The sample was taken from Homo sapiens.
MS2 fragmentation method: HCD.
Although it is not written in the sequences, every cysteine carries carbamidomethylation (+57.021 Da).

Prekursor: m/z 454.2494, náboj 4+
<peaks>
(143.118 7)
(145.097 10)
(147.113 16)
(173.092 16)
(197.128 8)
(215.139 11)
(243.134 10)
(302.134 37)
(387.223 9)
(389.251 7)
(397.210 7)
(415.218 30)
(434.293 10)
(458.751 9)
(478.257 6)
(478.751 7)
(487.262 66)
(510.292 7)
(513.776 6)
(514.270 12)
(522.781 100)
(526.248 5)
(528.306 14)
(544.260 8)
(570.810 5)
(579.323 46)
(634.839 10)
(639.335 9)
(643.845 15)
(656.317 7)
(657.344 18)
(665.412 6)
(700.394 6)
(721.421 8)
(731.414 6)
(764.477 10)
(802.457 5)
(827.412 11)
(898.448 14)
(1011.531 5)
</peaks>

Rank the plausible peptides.
TAEILELAGNAARDNKK - 99%

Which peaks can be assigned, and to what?
145.097 a2; 147.113 y1; 173.092 b2; 215.139 int(EI-CO); 243.134 int(EI); 302.134 b3; 387.223 a4; 389.251 y3; 397.210 b4-H2O; 415.218 b4; 458.751 y8++; 478.257 y9-H2O++; 478.751 y9-NH3++; 487.262 y9++; 510.292 b5-H2O; 513.776 y10-H2O++; 514.270 y10-NH3++; 522.781 y10++; 528.306 b5; 570.810 y11-NH3++; 579.323 y11++; 634.839 y12-H2O++; 639.335 b6-H2O; 643.845 y12++; 657.344 b6; 731.414 y6; 802.457 y7

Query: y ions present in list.
y1, y3, y6, y7, y8, y9, y10, y11 and y12.